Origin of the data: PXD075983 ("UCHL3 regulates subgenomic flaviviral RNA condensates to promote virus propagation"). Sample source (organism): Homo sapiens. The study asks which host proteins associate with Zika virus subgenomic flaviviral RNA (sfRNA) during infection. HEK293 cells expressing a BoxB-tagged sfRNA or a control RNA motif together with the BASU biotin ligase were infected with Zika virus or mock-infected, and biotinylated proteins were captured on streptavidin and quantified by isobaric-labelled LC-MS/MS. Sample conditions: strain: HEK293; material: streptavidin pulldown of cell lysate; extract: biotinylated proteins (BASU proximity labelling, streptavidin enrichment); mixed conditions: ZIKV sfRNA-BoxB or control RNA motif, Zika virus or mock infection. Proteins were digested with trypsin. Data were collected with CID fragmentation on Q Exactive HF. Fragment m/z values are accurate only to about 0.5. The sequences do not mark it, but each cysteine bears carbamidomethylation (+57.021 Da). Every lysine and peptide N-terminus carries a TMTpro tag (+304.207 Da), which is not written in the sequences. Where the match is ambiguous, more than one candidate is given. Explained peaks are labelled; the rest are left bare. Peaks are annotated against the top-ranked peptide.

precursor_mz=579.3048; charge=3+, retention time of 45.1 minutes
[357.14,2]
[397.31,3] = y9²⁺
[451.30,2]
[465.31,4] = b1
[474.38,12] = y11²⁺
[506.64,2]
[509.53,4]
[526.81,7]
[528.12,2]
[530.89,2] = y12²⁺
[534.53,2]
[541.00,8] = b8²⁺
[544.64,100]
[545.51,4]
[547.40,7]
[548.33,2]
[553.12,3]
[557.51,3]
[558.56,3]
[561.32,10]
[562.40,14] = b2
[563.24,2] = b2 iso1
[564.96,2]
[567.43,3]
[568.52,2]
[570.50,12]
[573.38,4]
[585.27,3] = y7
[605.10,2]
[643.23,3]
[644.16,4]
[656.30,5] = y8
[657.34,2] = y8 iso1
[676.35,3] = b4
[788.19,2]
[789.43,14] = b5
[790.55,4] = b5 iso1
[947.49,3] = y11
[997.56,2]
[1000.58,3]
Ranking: {"CPGGLPGHAGGAAPGR": "very strong, 99%"}
Molecular formula: C67[13C]7H119N23[15N]2O21S
Monoisotopic mass: 1734.8909 Da
Mass error: +1.0 ppm
Explained intensity: 29%
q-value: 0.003
Protein: Tumor suppressor ARF (CDKN2A, Q8N726)
Location: 100-115
Organism: Homo sapiens
Observed mass: 1734.893 Da
Residues the ladder does not order: P6-G7, G10-R16